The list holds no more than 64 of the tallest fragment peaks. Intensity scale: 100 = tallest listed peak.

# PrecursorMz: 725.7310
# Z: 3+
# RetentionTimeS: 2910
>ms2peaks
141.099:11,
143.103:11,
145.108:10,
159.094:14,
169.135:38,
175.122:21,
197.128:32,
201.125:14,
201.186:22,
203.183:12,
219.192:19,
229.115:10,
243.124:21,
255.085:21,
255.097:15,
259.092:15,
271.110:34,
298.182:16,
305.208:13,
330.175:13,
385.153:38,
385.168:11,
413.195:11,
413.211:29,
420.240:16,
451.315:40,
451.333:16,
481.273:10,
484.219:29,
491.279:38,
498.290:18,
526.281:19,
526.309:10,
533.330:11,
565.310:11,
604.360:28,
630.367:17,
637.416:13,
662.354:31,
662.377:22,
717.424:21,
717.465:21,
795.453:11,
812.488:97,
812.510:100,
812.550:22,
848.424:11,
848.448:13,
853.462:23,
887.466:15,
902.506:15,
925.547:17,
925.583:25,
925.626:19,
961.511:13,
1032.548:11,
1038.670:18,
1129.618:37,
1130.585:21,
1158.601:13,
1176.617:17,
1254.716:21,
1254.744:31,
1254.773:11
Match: [iTRAQ8plex]-ADILISEPMGTLLVNER - probable
Formula: C88[13C]7H163N24[15N]O30S | Monoisotopic mass: 2174.1924 Da | Precursor mass error: -9.7 ppm | Explained intensity: 19% | Bond coverage: 6 of 16 | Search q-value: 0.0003 | Neutral mass: 2174.171 Da | Order not fixed by the main ion series: A1-D2, L4-E7, M9-L12, L13-E16
Ions assigned: {"y1": 175.122, "y5": 630.367, "y9": 1032.548, "y10": 1129.618, "y10^2": 565.310, "b2": 491.279, "b3": 604.360, "b5-18": 812.510}

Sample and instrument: Sample: Arachis hypogaea. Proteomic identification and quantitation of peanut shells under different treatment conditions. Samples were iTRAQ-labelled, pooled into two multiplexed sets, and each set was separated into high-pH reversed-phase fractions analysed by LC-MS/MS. Recorded for this sample: run type: fraction series; material: shell; extract: high-pH reversed-phase peptide fraction; itraq channels: mixed treatment conditions. Protein cleavage by trypsin. Spectrometer: TripleTOF 5600.